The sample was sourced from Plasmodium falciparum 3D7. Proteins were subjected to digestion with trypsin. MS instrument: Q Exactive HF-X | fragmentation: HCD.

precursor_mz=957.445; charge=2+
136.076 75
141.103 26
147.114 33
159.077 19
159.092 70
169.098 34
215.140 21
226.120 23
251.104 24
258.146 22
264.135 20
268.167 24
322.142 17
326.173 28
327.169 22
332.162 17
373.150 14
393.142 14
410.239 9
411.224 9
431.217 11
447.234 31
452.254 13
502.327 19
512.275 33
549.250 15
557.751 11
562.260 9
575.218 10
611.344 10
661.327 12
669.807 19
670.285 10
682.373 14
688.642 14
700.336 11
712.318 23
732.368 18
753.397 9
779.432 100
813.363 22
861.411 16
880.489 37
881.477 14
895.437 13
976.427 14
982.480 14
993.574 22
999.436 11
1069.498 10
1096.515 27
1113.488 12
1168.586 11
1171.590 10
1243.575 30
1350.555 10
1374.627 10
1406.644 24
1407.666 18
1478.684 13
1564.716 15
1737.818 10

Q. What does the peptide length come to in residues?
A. Length: 16 residues.

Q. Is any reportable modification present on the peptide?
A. No.

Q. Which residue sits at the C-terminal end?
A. Lysine (K).

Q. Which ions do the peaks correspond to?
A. 147.114 -> y1 +K | 502.327 -> y4 +IIE | 732.368 -> y6 +DD | 895.437 -> y7 +Y | 982.480 -> y8 +S | 1096.515 -> y9 +N | 1243.575 -> y10 +F | 1406.644 -> y11 +Y | 1564.716 -> y13 +SA | 251.104 -> b2 +YS | 258.146 -> y2-18 | 332.162 -> b3-18 | 322.142 -> internal-SAY | 136.076 -> imm. Y

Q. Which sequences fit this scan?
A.
1. YSVSAYFNSYDDIIEK [0.99]

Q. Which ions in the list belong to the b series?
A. b2.

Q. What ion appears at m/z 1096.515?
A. The peak at m/z 1096.515 comes from y9, that is, the last 9 residues (NSYDDIIEK), charge 1+.

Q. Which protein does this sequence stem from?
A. Uncharacterized protein (PF3D7_1315300, Q8IEG2), residues 320 to 335.